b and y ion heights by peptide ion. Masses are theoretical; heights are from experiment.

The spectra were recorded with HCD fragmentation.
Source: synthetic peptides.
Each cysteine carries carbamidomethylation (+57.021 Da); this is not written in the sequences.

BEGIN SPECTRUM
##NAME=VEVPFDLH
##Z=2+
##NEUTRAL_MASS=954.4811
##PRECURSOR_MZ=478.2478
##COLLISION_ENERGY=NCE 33
#Peak m/z  INTENSITY  annotation
229.118  1.00  b(2)
628.309  0.55  y(5)
156.077  0.29  y(1)
314.658  0.21  y(5)++
269.161  0.18  y(2)
727.377  0.14  y(6)
384.188  0.12  y(3)
531.256  0.09  y(4)
572.308  0.04  b(5)
328.187  0.03  b(3)
364.192  0.02  y(6)++
856.420  0.02  y(7)
END SPECTRUM

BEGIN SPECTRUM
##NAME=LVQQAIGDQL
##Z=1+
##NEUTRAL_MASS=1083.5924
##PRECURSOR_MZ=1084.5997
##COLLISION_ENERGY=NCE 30
#Peak m/z  INTENSITY  annotation
540.314  1.00  b(5)
341.218  0.30  b(3)
469.277  0.30  b(4)
545.293  0.19  y(5)
653.398  0.15  b(6)
213.160  0.14  b(2)
260.160  0.09  y(2)
616.330  0.08  y(6)
872.447  0.06  y(8)
953.505  0.06  b(9)
END SPECTRUM

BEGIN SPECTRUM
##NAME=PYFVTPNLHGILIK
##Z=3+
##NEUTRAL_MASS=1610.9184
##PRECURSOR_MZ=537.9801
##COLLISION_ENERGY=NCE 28
#Peak m/z  INTENSITY  annotation
502.816  1.00  y(9)++
676.408  0.98  y(12)++
553.340  0.90  y(10)++
261.123  0.86  b(2)
1004.625  0.62  y(9)
757.940  0.36  y(13)++
408.192  0.29  b(3)
602.874  0.29  y(11)++
543.386  0.27  y(5)
147.113  0.26  y(1)
680.445  0.26  y(6)
1105.673  0.22  y(10)
340.726  0.13  y(6)++
620.330  0.12  b(11)++
608.308  0.11  b(5)
260.197  0.10  y(2)
507.260  0.10  b(4)
373.281  0.08  y(3)
563.788  0.08  b(10)++
819.404  0.07  b(7)
1204.741  0.07  y(11)
793.529  0.06  y(7)
907.572  0.06  y(8)
397.268  0.05  y(7)++
535.277  0.05  b(9)++
454.290  0.04  y(8)++
733.414  0.04  b(13)++
932.488  0.03  b(8)
486.365  0.02  y(4)
END SPECTRUM

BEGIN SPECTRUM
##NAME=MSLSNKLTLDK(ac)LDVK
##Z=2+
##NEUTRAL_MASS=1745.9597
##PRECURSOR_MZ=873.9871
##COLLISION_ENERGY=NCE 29
#Peak m/z  INTENSITY  annotation
246.181  1.00  y(2)
1086.641  0.95  y(9)
973.556  0.90  y(8)
1501.793  0.48  b(13)
644.398  0.44  y(5)
774.418  0.42  b(7)
147.113  0.40  y(1)
764.951  0.33  y(13)++
708.409  0.32  y(12)++
759.425  0.32  y(6)
872.509  0.32  y(7)
1103.577  0.29  b(10)
361.208  0.26  y(3)
808.467  0.24  y(14)++
1214.735  0.23  y(10)
219.080  0.22  b(2)
1328.778  0.22  y(11)
875.466  0.19  b(8)
1415.810  0.19  y(12)
474.292  0.15  y(4)
751.400  0.15  b(13)++
661.334  0.09  b(6)
607.871  0.08  y(10)++
988.550  0.08  b(9)
1273.682  0.07  b(11)
332.164  0.05  b(3)
533.239  0.05  b(5)
664.893  0.05  y(11)++
END SPECTRUM

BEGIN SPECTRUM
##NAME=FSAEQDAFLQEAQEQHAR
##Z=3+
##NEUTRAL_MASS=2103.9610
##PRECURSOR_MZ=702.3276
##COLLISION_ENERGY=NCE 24
#Peak m/z  INTENSITY  annotation
935.938  1.00  y(16)++
835.898  0.67  y(14)++
771.868  0.60  y(13)++
900.419  0.57  y(15)++
979.454  0.50  y(17)++
235.108  0.37  b(2)
678.836  0.25  y(11)++
714.355  0.25  y(12)++
435.187  0.17  b(4)
768.375  0.13  y(6)
968.454  0.13  y(8)
605.302  0.12  y(10)++
839.412  0.12  y(7)
1096.513  0.12  y(9)
175.119  0.08  y(1)
548.760  0.08  y(9)++
306.145  0.07  b(3)
383.215  0.07  y(3)
563.246  0.07  b(5)
640.316  0.07  y(5)
749.310  0.07  b(7)
511.274  0.05  y(4)
1209.597  0.03  y(10)
END SPECTRUM

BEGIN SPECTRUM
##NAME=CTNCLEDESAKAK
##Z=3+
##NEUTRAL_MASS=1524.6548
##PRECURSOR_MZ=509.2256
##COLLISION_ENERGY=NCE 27
#Peak m/z  INTENSITY  annotation
748.384  1.00  y(7)
536.159  0.96  b(4)
632.796  0.81  y(11)++
504.314  0.74  y(5)
877.426  0.49  y(8)
683.319  0.36  y(12)++
374.695  0.34  y(7)++
649.243  0.30  b(5)
147.113  0.26  y(1)
575.774  0.26  y(10)++
262.086  0.23  b(2)
439.217  0.21  y(8)++
218.150  0.19  y(2)
495.759  0.19  y(9)++
417.282  0.17  y(4)
376.129  0.15  b(3)
893.313  0.15  b(7)
346.245  0.13  y(3)
317.182  0.11  y(6)++
778.286  0.11  b(6)
990.510  0.11  y(9)
252.661  0.09  y(5)++
690.282  0.04  b(12)++
END SPECTRUM

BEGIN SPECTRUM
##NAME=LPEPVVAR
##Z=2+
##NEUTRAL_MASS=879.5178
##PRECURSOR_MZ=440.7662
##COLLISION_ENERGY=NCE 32
#Peak m/z  INTENSITY  annotation
541.346  1.00  y(5)
670.388  0.23  y(6)
271.176  0.18  y(5)++
767.441  0.18  y(7)
384.224  0.13  y(7)++
211.144  0.08  b(2)
345.224  0.07  y(3)
444.293  0.06  y(4)
175.119  0.05  y(1)
246.156  0.04  y(2)
340.187  0.03  b(3)
END SPECTRUM

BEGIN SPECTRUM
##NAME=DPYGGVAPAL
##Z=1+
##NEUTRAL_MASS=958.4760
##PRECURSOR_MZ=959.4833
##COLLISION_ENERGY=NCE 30
#Peak m/z  INTENSITY  annotation
660.299  1.00  b(7)
589.262  0.77  b(6)
300.192  0.56  y(3)
490.193  0.35  b(5)
371.229  0.33  y(4)
376.150  0.12  b(3)
433.172  0.08  b(4)
757.352  0.05  b(8)
213.087  0.04  b(2)
END SPECTRUM

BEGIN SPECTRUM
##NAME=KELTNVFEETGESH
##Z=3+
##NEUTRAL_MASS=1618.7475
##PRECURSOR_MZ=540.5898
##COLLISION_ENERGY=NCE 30
#Peak m/z  INTENSITY  annotation
685.388  1.00  b(6)
530.221  0.46  y(5)
788.306  0.46  y(7)
429.173  0.43  y(4)
586.320  0.42  b(5)
156.077  0.41  y(1)
659.263  0.39  y(6)
243.109  0.35  y(2)
832.456  0.19  b(7)
935.374  0.17  y(8)
961.499  0.10  b(8)
265.614  0.07  y(5)++
371.229  0.07  b(3)
372.151  0.06  y(3)
343.198  0.05  b(6)++
468.191  0.05  y(8)++
472.277  0.04  b(4)
1090.542  0.04  b(9)
416.732  0.03  b(7)++
258.145  0.02  b(2)
481.253  0.02  b(8)++
394.656  0.01  y(7)++
596.298  0.01  b(10)++
END SPECTRUM